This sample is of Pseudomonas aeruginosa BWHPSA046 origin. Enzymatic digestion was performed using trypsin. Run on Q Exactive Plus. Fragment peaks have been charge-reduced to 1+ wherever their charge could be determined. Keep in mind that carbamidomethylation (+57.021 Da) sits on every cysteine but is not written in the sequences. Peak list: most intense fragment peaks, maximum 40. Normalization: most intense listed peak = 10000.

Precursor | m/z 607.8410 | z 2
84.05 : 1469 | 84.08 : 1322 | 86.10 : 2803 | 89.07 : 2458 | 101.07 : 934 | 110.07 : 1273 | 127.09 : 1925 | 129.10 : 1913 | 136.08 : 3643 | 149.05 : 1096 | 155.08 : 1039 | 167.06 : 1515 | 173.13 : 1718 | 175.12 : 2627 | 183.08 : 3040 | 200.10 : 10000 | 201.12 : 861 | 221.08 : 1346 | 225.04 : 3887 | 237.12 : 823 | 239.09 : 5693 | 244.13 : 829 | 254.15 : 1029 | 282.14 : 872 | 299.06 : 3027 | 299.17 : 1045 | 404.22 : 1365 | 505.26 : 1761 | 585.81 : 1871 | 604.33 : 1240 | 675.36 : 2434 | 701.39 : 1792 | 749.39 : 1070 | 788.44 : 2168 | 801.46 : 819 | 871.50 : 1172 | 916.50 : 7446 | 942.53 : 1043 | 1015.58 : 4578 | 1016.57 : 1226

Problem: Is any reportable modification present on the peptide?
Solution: No, none to report.

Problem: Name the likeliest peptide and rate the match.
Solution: AQVGALAVTGAEK
Confidence: 0.99
Also possible: none

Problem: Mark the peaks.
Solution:
- 404.22: y4+
- 505.26: y5+
- 604.33: y6+
- 675.36: y7+
- 788.44: y8+
- 916.50: y10+
- 1015.58: y11+
- 200.10: b2+
- 299.17: b3+
- 129.10: y1-H2O+
- 183.08: b2-NH3+
- 282.14: b3-NH3+
- 173.13: int. VT-CO
- 201.12: int. VT
- 84.05: immonium E-H2O
- 84.08: immonium K-NH3
- 86.10: immonium L/I
- 101.07: immonium Q

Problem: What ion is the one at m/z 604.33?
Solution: Identity of m/z 604.33: y6+ - the last 6 residues (VTGAEK), charge 1+.

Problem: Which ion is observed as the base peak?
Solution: It is b2+ at m/z 200.10: the first 2 residues (AQ), charge 1+.

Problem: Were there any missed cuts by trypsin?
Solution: The peptide contains none.

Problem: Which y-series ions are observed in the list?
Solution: y4, y5, y6, y7, y8, y10 and y11.